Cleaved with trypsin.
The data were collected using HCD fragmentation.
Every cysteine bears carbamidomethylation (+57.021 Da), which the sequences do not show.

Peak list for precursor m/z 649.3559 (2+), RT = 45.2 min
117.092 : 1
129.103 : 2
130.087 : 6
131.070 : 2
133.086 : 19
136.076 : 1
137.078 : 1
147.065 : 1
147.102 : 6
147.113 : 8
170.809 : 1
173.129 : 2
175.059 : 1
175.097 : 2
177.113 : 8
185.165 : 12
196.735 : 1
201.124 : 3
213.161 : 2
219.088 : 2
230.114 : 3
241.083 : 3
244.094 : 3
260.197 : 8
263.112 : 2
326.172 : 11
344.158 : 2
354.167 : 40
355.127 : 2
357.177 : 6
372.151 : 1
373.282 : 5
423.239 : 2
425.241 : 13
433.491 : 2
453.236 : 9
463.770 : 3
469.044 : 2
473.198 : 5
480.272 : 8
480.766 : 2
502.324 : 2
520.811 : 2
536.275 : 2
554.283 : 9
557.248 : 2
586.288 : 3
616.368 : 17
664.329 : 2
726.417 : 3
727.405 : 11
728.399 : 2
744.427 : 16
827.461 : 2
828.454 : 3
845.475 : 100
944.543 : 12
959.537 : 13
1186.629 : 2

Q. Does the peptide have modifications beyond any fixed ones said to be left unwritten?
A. Yes, this peptide carries cyclisation to pyroglutamate on the N-terminus.

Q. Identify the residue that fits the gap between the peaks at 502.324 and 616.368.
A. For a gap of 114.044, the match is asparagine (N), with residue mass 114.043.

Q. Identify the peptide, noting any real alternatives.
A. [Gln->pyro-Glu]-QELVTQNELLK
How sure: 0.99
Also possible: n/a

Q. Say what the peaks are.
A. 147.113 [y1] | 260.197 [y2] | 373.282 [y3] | 502.324 [y4] | 616.368 [y5] | 744.427 [y6] | 845.475 [y7] | 423.239 [y7(2+)] | 944.543 [y8] | 241.083 [b2] | 354.167 [b3] | 453.236 [b4] | 554.283 [b5] | 129.103 [y1-H2O] | 130.087 [y1-NH3] | 726.417 [y6-H2O] | 727.405 [y6-NH3] | 827.461 [y7-H2O] | 828.454 [y7-NH3] | 463.770 [y8-H2O(2+)] | 536.275 [b5-H2O] | 664.329 [b6-H2O] | 326.172 [a3] | 425.241 [a4] | 173.129 [int. VT-CO] | 185.165 [int. LV-CO] | 201.124 [int. VT] | 213.161 [int. LV] | 230.114 [int. TQ] | 244.094 [int. NE] | 344.158 [int. TQN] | 357.177 [int. NEL] | 372.151 [int. QNE] | 473.198 [int. TQNE]